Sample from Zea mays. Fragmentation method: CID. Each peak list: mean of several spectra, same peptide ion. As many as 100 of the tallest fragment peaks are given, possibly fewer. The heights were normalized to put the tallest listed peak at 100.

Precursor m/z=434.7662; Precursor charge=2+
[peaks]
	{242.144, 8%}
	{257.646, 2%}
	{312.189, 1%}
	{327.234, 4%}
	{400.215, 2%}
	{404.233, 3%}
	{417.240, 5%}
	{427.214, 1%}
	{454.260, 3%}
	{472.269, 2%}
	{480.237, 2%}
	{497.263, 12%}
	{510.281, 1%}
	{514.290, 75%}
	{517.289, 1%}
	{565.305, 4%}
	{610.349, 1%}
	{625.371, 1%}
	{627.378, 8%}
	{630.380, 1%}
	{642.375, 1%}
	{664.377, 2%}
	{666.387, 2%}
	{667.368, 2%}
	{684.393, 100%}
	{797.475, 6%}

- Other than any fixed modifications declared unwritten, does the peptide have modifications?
  No modification to report.

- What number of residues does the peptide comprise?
  Length: 8 residues.

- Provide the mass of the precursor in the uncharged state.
  In daltons, 867.518, from (m/z − 1.00728) × 2.

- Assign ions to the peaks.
  y6+ 684.393
y4+ 514.290
y4-NH3+ 497.263
y5+ 627.378
b3+ 242.144
y7+ 797.475
y3+ 417.240
y3-NH3+ 400.215
y4++ 257.646
y6-H2O+ 666.387
y6-NH3+ 667.368
y5-NH3+ 610.349

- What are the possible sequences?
  ALGLPLER
Assignment confidence: 0.99

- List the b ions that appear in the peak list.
  b3.